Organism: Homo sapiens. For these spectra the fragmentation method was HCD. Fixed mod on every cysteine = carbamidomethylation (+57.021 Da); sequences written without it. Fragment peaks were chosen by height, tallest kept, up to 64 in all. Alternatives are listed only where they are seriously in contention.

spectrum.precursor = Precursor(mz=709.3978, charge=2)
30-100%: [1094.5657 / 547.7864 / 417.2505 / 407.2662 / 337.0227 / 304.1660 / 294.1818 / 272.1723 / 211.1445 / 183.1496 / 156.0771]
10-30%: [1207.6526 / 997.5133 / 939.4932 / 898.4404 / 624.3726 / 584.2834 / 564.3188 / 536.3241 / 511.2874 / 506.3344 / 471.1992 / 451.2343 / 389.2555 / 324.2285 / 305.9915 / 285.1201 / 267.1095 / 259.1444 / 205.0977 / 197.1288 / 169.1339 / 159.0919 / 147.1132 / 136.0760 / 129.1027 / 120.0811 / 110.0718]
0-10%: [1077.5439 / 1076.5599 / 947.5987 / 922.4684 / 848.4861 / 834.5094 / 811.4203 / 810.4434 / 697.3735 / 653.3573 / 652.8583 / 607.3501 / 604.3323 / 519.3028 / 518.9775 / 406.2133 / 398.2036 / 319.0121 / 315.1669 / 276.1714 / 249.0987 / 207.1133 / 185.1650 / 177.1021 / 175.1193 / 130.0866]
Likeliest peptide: IPLPVSNILWEH
Confidence: confident
Mods: none | Calculated mass: 1416.7765 Da | Matched intensity: 55% | Protein: Syndetin (VPS50, Q96JG6) | Protein's organism: Homo sapiens | Observed mass: 1416.781 Da | Order not fixed by the main ion series: none
Fragment matches: 156.0771 is y1 +H | 285.1201 is y2 +E | 471.1992 is y3 +W | 584.2834 is y4 +L | 697.3735 is y5 +I | 406.2133 is y6 2+ +N | 898.4404 is y7 +S | 997.5133 is y8 +V | 1094.5657 is y9 +P | 547.7864 is y9 2+ | 1207.6526 is y10 +L | 604.3323 is y10 2+ | 652.8583 is y11 2+ +P | 211.1445 is b2 +IP | 324.2285 is b3 +L | 834.5094 is b8 | 947.5987 is b9 +L | 267.1095 is y2-H2O | 1076.5599 is y9-H2O | 1077.5439 is y9-NH3 | 183.1496 is a2 | 169.1339 is internal PV-CO | 197.1288 is internal PV | 315.1669 is internal SNI | 398.2036 is internal PVSN | 407.2662 is internal PLPV | 511.2874 is internal PVSNI | 624.3726 is internal PVSNIL | 110.0718 is imm H | 159.0919 is imm W | 653.3573 is y11 2+ 13C